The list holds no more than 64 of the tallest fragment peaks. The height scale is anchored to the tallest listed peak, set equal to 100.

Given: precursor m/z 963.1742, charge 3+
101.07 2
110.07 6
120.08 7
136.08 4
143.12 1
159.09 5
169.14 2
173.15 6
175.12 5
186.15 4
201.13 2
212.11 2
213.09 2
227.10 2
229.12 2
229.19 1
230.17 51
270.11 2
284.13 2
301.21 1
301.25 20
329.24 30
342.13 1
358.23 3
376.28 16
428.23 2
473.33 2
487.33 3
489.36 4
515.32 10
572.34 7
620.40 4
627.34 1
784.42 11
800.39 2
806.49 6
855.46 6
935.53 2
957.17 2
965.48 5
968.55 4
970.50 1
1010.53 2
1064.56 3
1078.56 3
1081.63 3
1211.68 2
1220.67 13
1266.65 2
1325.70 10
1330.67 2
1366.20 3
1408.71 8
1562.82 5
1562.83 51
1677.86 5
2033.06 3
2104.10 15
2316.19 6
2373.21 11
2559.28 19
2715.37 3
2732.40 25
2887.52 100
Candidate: [TMT6plex]-VWGPDALIEDGIGDREEWMLK[TMT6plex] (confident)
Calculated mass: 2886.4992 Da
Protein's organism: Cupriavidus necator
Annotation:
y(1) +K[TMT6plex]	376.28
y(2) +L	489.36
y(3) +M	620.40
y(4) +W	806.49
y(5) +E	935.53
y(6) +E	1064.56
y(7) +R	1220.67
y(11)	1562.82
y(12) +D	1677.86
y(15) +LIE	2033.06
y(16) +A	2104.10
y(18) +PD	2316.19
y(19) +G	2373.21
y(20) +W	2559.28
b(1) +[TMT6plex]-V	329.24
b(2) +W	515.32
b(3) +G	572.34
b(5) +PD	784.42
b(6) +A	855.46
b(7) +L	968.55
b(8) +I	1081.63
b(10) +ED	1325.70
a(1)	301.25
a(2)	487.33
p-18^3+	957.17
p	2887.52
PD internal	213.09
GPD internal	270.11
PDA internal	284.13
imm(W)	159.09
tag ion	230.17

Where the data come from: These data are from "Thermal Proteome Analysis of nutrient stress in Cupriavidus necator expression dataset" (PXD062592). Material from Cupriavidus necator H16 was analysed. Recorded for this sample: strain: H16; material: cells. Digestion: trypsin. Spectra were acquired on Q Exactive. Processing: isotope clusters collapsed and converted to charge 1; other peaks left as measured.